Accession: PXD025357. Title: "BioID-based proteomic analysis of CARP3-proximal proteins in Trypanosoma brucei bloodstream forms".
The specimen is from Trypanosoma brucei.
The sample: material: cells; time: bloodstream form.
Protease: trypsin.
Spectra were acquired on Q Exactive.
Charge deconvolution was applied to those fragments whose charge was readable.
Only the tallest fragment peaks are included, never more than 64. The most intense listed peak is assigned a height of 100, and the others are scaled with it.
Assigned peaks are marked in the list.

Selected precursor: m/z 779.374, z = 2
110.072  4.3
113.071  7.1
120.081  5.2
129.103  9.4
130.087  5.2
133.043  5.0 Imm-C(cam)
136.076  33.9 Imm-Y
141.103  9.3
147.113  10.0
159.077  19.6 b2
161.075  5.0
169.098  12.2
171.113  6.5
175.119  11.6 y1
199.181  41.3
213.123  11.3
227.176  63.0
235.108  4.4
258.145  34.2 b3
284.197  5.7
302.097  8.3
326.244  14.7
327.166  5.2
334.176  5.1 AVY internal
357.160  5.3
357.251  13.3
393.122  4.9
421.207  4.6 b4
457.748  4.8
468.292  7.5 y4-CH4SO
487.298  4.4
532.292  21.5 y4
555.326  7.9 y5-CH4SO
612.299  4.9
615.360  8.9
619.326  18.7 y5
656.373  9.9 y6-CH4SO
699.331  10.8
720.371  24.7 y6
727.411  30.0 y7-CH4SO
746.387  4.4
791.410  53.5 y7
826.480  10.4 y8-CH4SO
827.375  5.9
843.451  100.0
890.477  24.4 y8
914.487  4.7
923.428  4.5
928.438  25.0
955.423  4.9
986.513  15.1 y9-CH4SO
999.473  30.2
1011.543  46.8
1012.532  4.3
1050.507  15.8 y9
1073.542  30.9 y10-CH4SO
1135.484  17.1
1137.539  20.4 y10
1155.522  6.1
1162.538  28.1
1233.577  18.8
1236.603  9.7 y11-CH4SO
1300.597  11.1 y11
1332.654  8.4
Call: SAVYSC(cam)VATSPM(ox)LR (0.99)
Mods: carbamidomethylation on C6 and oxidation on M12
Theoretical neutral mass: 1556.7327 Da
Bond coverage: 10 of 13
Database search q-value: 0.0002